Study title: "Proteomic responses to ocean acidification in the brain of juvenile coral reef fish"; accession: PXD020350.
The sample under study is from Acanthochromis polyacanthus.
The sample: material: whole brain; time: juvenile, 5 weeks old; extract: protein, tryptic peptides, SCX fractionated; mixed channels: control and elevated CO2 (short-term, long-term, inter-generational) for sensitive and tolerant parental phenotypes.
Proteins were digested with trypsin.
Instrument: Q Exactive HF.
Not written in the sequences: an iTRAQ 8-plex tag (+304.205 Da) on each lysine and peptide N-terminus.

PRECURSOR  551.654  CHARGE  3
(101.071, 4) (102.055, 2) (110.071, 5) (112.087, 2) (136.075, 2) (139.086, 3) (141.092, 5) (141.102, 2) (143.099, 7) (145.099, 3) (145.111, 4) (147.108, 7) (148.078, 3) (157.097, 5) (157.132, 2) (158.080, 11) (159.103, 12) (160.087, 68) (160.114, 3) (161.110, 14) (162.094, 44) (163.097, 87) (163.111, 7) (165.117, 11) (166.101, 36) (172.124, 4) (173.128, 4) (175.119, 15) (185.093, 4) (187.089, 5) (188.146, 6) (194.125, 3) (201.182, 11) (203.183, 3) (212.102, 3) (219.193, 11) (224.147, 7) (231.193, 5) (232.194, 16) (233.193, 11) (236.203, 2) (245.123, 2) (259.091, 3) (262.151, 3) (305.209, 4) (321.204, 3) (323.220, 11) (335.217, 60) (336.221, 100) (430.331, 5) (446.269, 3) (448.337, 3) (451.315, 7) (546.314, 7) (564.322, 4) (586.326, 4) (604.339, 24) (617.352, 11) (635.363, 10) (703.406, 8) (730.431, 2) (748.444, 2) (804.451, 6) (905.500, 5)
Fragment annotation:
y1 +R	175.119
y2 +S	262.151
y4 +AI	446.269
y6 +GT	604.339
y7 +V	703.406
y8 +T	804.451
y9 +T	905.500
b3 +TSA	564.322
b4 +A	635.363
b5 +L	748.444
y2-NH3	245.123
y6-H2O	586.326
b3-H2O	546.314
b4-H2O	617.352
b5-H2O	730.431
imm(R-NH3)	112.087
intact tag	305.209
Assignment: TSAALTTVGTAISR
Est. probability: 0.90
Runners-up: nothing close
Modified residues: only the fixed ones; Monoisotopic mass: 1651.9412 Da; Matched intensity: 15%; Backbone bonds with an ion: 9 of 13; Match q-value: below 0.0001; Observed mass: 1651.940 Da